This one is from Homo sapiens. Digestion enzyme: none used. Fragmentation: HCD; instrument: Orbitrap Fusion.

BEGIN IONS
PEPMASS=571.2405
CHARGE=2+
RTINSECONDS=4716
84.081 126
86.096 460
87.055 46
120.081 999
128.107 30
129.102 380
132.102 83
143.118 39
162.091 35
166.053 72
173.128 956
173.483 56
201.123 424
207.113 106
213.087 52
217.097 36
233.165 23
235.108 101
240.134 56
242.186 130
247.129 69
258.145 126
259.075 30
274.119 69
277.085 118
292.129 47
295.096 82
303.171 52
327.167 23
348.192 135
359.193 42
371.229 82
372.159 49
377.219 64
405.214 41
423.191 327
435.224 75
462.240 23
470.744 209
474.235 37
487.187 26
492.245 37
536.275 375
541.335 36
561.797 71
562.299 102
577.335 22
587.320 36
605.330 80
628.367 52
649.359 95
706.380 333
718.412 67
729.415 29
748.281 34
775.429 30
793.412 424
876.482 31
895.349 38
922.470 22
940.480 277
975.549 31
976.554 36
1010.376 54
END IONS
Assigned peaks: 120.081 [imm(F)] | 86.096 [imm(L/I)] | 132.102 [y1] | 247.129 [y2] | 1010.376 [b8] | 372.159 [b3-H2O] | 895.349 [b7] | 748.281 [b6]
First choice: M[Oxidation]IEQDDFDI
Est. probability: 45%
Other contenders: ELM[Oxidation]DENFDL (15%)
Likely co-fragmented peptide: SLFSGILKEM[Oxidation] [z=2] - 166.053 [y1] | 201.123 [b2] | 295.096 [y2] | 348.192 [b3] | 423.191 [y3] | 435.224 [b4] | 492.245 [b5] | 536.275 [y4] | 605.330 [b6] | 649.359 [y5] | 706.380 [y6] | 718.412 [b7] | 793.412 [y7] | 940.480 [y8] | 975.549 [b9]